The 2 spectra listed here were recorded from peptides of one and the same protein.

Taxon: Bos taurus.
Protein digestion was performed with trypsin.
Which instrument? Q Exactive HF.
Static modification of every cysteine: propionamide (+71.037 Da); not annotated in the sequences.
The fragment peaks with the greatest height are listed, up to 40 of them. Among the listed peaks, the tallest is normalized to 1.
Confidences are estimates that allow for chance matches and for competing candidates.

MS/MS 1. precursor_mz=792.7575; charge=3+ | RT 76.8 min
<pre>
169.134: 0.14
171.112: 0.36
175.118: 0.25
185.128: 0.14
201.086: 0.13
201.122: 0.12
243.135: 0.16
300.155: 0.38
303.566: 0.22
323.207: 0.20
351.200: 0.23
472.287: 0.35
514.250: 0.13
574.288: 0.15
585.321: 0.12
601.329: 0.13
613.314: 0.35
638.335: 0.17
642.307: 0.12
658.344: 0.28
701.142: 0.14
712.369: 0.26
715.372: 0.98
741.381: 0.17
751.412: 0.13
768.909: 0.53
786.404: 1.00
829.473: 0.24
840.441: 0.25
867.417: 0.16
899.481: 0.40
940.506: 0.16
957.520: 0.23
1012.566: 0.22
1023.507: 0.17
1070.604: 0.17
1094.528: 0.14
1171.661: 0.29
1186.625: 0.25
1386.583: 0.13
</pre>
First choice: EALEAVVGAPGPVCLLAGGEPTVR (98%)
Fragment assignments: int. AV at 171.11; y1+ at 175.12; int. AL at 185.13; b2+ at 201.09; int. TV at 201.12; int. LE at 243.14; int. EAV at 300.16; int. PGPV at 351.20; y4+ at 472.29; b5+ at 514.25; a6+ at 585.32; y5+ at 601.33; b6+ at 613.31; y6+ at 658.34; y7+ at 715.37; y15++ at 768.91; y8+ at 786.40; b9+ at 840.44; y9+ at 899.48; y10+ at 1012.57; y11+ at 1186.63

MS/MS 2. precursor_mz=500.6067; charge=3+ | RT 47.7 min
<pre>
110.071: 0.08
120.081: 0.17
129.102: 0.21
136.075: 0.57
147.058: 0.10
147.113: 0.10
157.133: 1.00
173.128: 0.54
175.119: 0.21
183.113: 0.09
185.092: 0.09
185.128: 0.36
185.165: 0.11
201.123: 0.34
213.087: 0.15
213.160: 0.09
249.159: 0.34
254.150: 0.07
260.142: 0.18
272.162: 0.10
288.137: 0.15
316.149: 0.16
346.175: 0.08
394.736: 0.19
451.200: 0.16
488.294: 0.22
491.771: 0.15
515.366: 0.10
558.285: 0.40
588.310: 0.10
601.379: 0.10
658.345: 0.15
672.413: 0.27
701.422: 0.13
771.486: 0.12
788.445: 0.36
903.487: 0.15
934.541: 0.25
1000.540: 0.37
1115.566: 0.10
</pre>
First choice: ALSLDPDSGELKVR (99%)
Fragment assignments: a2+ at 157.13; int. LS-CO at 173.13; y1+ at 175.12; int. LS-H2O at 183.11; int. DP-CO at 185.09; b2+ at 185.13; int. LS at 201.12; int. DP at 213.09; b3-H2O+ at 254.15; b3+ at 272.16; int. SLD at 316.15; y7++ at 394.74; y9-H2O++ at 491.77; y4+ at 515.37; y10++ at 558.29; y12++ at 658.35; y6+ at 701.42; y8+ at 903.49; y9+ at 1000.54; y10+ at 1115.57

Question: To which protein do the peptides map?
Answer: Glycerate kinase (GLYCTK, Q2KJF7).

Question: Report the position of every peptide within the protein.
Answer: ALSLDPDSGELKVR (58-71), EALEAVVGAPGPVCLLAGGEPTVR (390-413).

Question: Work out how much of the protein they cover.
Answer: In residues: 38 of 523, or 7%.